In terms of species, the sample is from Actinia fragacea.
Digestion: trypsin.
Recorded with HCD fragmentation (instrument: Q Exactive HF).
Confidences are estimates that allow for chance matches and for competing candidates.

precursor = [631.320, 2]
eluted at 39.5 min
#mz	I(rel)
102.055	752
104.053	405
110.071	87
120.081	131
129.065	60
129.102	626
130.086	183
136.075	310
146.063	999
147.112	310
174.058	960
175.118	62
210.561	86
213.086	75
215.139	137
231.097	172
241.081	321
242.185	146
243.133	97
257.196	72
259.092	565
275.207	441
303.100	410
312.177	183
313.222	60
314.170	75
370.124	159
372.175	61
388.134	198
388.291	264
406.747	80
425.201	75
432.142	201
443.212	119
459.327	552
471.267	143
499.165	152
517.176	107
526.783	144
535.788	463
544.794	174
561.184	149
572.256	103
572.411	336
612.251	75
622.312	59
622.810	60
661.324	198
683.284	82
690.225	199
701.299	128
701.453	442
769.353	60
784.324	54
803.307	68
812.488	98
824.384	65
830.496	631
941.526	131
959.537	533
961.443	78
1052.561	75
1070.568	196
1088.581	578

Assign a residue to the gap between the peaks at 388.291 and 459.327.
The gap equals 71.036 and corresponds to alanine (A), which has a residue mass of 71.037.

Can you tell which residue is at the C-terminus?
It is lysine (K).

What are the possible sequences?
1. (+42.01)-MEEEEIALKK | high

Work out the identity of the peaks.
147.112 → y1+
275.207 → y2+
388.291 → y3+
459.327 → y4+
572.411 → y5+
701.453 → y6+
830.496 → y7+
959.537 → y8+
1088.581 → y9+
544.794 → y9++
174.058 → b1+
303.100 → b2+
432.142 → b3+
561.184 → b4+
690.225 → b5+
803.307 → b6+
129.102 → y1-H2O+
130.086 → y1-NH3+
257.196 → y2-H2O+
812.488 → y7-H2O+
406.747 → y7-H2O++
941.526 → y8-H2O+
471.267 → y8-H2O++
1070.568 → y9-H2O+
535.788 → y9-H2O++
146.063 → a1+
622.312 → prec-H2O++
622.810 → prec-NH3++
215.139 → internal EI-CO
231.097 → internal EE-CO
241.081 → internal EE-H2O
242.185 → internal LK
243.133 → internal EI
259.092 → internal EE
313.222 → internal ALK
314.170 → internal EIA
370.124 → internal EEE-H2O
372.175 → internal EEI
388.134 → internal EEE
443.212 → internal EEIA
517.176 → internal EEEE
102.055 → E immonium
104.053 → M immonium

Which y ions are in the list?
y1, y2, y3, y4, y5, y6, y7, y8 and y9.

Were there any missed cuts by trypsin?
Yes, 1; the enzyme did not cut after K9.

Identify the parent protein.
Microtubule-associated protein 1B-like (LOC116297751, A0A6P8IAZ9, Actinia tenebrosa), residues 1 to 10.